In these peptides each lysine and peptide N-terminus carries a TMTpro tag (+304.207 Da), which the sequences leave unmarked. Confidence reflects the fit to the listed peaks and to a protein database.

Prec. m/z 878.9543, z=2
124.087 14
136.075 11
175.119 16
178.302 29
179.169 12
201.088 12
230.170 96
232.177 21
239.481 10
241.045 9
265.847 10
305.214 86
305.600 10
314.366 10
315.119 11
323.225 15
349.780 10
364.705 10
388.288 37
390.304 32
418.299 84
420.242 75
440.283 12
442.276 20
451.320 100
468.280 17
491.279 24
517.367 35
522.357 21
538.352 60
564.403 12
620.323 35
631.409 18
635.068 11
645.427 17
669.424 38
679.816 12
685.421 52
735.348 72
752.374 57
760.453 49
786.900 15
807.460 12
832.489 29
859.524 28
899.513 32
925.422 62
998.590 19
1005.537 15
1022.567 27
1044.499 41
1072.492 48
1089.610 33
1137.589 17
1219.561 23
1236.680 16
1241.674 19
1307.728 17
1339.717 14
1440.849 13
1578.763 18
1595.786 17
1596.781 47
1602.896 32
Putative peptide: DAEDW(+3.99)FFSK (90%)
Modified residues: oxidation to kynurenine on W5; Theoretical neutral mass: 1755.8965 Da; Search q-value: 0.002; Observed mass: 1755.894 Da; Order taken from the database: none
Fragment ions:
124.087 14 ?
136.075 11 ?
175.119 16 ?
178.302 29 ?
179.169 12 ?
201.088 12 ?
230.170 96 ?
232.177 21 ?
239.481 10 ?
241.045 9 ?
265.847 10 ?
305.214 86 cleaved tag
305.600 10 ?
314.366 10 ?
315.119 11 ?
323.225 15 ?
349.780 10 ?
364.705 10 ?
388.288 37 ?
390.304 32 ?
418.299 84 ?
420.242 75 b1
440.283 12 ?
442.276 20 ?
451.320 100 y1
468.280 17 ?
491.279 24 b2
517.367 35 ?
522.357 21 ?
538.352 60 y2
564.403 12 ?
620.323 35 b3
631.409 18 ?
635.068 11 ?
645.427 17 ?
669.424 38 ?
679.816 12 ?
685.421 52 y3
735.348 72 b4
752.374 57 ?
760.453 49 ?
786.900 15 ?
807.460 12 ?
832.489 29 y4
859.524 28 ?
899.513 32 ?
925.422 62 b5
998.590 19 ?
1005.537 15 y5-NH3
1022.567 27 y5
1044.499 41 a6
1072.492 48 b6
1089.610 33 ?
1137.589 17 y6
1219.561 23 b7
1236.680 16 ?
1241.674 19 ?
1307.728 17 ?
1339.717 14 ?
1440.849 13 ?
1578.763 18 ?
1595.786 17 ?
1596.781 47 ?
1602.896 32 ?

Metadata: Sample origin: Mus musculus. Sample details: strain: C57BL/6J; genotype: wild type; mixed in run: ages 6, 15, 24 and 30 months. For digestion, trypsin was used. Acquisition instrument: Orbitrap Fusion Lumos.